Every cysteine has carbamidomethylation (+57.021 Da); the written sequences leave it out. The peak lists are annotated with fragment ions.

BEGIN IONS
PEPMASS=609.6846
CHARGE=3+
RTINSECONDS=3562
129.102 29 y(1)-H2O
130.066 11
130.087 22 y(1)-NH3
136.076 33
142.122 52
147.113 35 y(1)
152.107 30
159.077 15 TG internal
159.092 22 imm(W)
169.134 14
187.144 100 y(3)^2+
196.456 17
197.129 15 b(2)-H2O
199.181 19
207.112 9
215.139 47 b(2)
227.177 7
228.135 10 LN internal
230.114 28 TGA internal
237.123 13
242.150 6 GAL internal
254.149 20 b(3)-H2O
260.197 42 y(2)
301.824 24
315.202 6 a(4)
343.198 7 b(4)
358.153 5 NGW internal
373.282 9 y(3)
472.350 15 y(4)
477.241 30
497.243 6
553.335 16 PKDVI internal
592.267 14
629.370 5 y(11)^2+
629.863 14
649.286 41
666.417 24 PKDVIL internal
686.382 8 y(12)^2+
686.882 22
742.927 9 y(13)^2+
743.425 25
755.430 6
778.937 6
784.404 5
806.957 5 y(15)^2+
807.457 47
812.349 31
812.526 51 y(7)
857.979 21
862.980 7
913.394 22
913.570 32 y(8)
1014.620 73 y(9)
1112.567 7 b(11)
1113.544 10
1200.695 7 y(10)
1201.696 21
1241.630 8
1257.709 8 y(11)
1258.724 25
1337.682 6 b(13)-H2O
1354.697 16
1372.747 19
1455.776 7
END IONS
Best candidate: LTGALNGWTTPKDVILK, probability 0.99
Mods: none; Intensity explained: 52%; Backbone bonds with an ion: 13 of 16; Protein: Aconitate hydratase, mitochondrial (SMACR_03518, A0A8S9A201); Residues: 238-254; Stretches of unproven order: L1-T2, G3-A4, K12-D13
Likely interfering peptide: LLSGASWSITYGDGSASR, 3+, precursor 609.97. Ions: 227.18 -> b(2), 477.24 -> y(5), 592.27 -> y(6), 649.29 -> y(7), 812.35 -> y(8)

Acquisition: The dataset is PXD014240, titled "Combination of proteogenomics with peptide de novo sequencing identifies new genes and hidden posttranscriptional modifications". Sample species: Sordaria macrospora. Sample conditions: strain: R19027 (wild type); genotype: wild type; genome: PRJNA391581; material: mycelium; time: 7 days; medium: BMM liquid medium; method: trypsin digestion, pH 8. Peptides were produced with trypsin as the protease.